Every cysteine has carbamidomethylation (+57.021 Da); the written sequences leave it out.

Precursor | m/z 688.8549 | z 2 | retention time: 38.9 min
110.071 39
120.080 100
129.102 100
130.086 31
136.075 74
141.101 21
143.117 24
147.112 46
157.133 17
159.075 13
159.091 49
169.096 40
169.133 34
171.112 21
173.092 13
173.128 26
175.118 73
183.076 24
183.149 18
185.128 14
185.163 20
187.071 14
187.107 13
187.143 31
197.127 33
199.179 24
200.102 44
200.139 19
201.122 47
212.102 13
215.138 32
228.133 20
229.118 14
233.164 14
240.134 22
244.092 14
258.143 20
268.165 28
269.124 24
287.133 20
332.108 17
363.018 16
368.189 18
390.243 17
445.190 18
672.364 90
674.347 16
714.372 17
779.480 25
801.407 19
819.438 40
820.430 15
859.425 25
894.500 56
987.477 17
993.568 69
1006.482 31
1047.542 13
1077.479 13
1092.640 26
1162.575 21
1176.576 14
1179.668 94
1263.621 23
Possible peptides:
  LTDDLFPAESIR, secure
Chemical formula: C61H97N15O21
Monoisotopic mass: 1375.6983 Da
Precursor error: -2.2 ppm
Cleavages seen: 7 of 11
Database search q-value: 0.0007
Stretches of unproven order: P7-I11
Ions assigned:
imm(F)	120.080
y1	175.118
a2	187.143
b2-H2O	197.127
b2	215.138
internal-TDD	332.108
b4	445.190
y6	672.364
y7	819.438
y9	1047.542
y10	1162.575
y11	1263.621

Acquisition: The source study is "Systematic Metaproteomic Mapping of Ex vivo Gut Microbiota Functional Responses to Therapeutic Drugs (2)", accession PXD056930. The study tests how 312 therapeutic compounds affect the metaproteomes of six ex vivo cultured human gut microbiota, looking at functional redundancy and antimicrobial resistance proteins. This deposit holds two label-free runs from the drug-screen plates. Sample details: organism: human gut metagenome; material: feces (ex vivo cultured gut microbiota). The proteins had been digested by trypsin. Mass spectrometer Orbitrap Exploris 480, fragmentation HCD.